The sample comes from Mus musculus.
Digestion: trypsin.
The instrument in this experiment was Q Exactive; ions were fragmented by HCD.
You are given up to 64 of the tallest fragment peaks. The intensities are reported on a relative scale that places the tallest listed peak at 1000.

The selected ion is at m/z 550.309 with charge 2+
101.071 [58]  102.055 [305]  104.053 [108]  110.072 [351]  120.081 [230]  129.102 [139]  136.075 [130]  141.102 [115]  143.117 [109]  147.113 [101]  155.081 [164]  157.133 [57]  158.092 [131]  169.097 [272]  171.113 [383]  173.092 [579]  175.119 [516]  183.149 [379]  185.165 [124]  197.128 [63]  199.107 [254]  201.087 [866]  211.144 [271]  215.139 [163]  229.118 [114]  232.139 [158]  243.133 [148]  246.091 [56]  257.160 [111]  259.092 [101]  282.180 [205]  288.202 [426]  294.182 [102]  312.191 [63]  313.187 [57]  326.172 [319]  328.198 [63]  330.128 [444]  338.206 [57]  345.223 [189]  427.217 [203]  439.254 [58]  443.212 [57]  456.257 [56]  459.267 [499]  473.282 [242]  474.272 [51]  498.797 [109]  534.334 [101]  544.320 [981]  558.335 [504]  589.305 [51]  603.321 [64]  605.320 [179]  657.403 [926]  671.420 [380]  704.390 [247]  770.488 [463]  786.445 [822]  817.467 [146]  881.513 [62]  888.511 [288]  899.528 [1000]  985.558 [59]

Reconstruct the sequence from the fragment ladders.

At charge 2+, a precursor m/z of 550.309 gives a neutral mass of 1098.603 Da.

y ladder (C-terminus first), start = water + proton (19.018):
y1 175.119: +156.101 = R
y2 232.139: +57.020 = G
y3 345.223: +113.084 = L/I
y4 473.282: +128.059 = Q
y5 544.320: +71.038 = A
y6 657.403: +113.083 = L/I
y7 770.488: +113.085 = L/I
y8 899.528: +129.040 = E
Gap between the last y ion and the whole peptide (MH+): 200.08 = tentatively A + E, order unknown

Here is the b series, read from the N-terminus and starting from a proton (1.007):
b2 201.087: +200.080 = tentatively A + E, order unknown
b3 330.128: +129.041 = E
b4 443.212: +113.084 = L/I

Result: {200.080}ELLAQLGR, incomplete where a mass is shown. Any L could be I.

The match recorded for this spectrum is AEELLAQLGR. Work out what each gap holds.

AE weighs 200.080, for the gap of 200.080.
Its calculated mass is 1098.603 Da, and the precursor gives 1098.603.

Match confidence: very high, 99%
Matched peaks: {"101.071": "immonium Q", "102.055": "immonium E", "143.117": "internal-LG-28", "158.092": "y1-17", "171.113": "internal-LG", "173.092": "a2", "175.119": "y1", "201.087": "b2", "215.139": "internal-EL-28", "232.139": "y2", "243.133": "internal-EL", "259.092": "internal-EE", "313.187": "internal-LAQ", "328.198": "y3-17", "330.128": "b3", "345.223": "y3", "443.212": "b4", "456.257": "y4-17", "473.282": "y4", "544.320": "y5", "657.403": "y6", "770.488": "y7", "881.513": "y8-18", "899.528": "y8"}
Probably co-isolated: TPLDLVGGAVR/2 at m/z 549.32, with b2 199.107, b3 312.191, b4 427.217, y5 459.267, y6 558.335, y7 671.420, y8 786.445